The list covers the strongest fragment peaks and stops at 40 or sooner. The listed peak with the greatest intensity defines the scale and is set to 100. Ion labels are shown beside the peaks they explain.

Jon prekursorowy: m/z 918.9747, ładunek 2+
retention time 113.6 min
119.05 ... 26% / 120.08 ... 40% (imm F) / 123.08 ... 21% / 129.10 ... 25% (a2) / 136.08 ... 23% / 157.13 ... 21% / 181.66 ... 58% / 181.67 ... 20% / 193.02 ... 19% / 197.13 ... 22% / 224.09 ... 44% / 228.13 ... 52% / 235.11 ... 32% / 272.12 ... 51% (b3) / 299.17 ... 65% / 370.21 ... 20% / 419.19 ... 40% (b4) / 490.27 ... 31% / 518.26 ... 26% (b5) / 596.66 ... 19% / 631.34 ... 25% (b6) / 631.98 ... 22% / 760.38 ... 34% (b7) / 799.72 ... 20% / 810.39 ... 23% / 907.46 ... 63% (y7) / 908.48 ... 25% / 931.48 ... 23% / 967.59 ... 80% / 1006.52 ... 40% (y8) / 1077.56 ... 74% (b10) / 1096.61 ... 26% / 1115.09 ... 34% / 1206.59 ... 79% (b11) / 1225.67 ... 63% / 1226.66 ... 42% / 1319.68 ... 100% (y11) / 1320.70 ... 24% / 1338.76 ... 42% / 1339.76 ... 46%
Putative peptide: GVDFVIEAVFENQELK
P(correct): 99%
Alternatives: n/a
Mods: none | Molecular formula: C84H129N19O27 | Theoretical neutral mass: 1835.9305 Da | Matched intensity: 39% | Bonds covered: 9 of 15 | Source protein: Probable fatty oxidation protein FadB (fadB, O53872) | Position in protein: 404-419 | Species: Mycobacterium tuberculosis | Precursor neutral mass: 1835.935 Da | Residues whose order the peaks leave open: G1-D3, N12-K16

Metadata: The analysed material came from Mycobacterium tuberculosis H37Rv. Proteolytic enzyme: trypsin. Which instrument? Orbitrap Eclipse.